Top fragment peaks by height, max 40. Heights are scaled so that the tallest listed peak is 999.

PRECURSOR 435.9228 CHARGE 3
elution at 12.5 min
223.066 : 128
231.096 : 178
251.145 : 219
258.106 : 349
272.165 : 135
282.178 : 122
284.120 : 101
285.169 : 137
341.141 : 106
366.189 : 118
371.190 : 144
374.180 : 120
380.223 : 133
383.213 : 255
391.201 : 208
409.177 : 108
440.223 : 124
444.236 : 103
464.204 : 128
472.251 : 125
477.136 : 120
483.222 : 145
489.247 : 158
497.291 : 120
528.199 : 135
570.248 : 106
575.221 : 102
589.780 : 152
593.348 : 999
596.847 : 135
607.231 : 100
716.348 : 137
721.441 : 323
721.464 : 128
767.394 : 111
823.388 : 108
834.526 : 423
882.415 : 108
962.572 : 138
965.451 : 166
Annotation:
y3-17	366.189
int EQL	371.190
y3	383.213
y5	593.348
y6	721.441
y7	834.526
Leading candidate: LTEQLKPLHAR (prob. 0.99)
Elemental formula: C58H100N18O16 | Theoretical neutral mass: 1304.7565 Da | Error: -7.6 ppm | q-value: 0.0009 | Source protein: Dedicator of cytokinesis protein 5 (Dock5, B2RY04) | Position in protein: 1611-1621 | Taxon: Mus musculus | Precursor neutral mass: 1304.747 Da | Order not shown by the fragments: L1-Q4, P7-L8, H9-R11

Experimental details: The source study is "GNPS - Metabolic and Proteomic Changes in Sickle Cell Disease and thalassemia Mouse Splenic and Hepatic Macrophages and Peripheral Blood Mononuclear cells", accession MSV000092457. The sample is from Mus musculus. Conditions of this sample: material: spleen macrophages; health: beta-thalassemia; genotype: Hbbth3/+ (heterozygous beta1/beta2 globin deletion). The proteins underwent trypsin digestion. The peptides were measured on timsTOF Pro 2.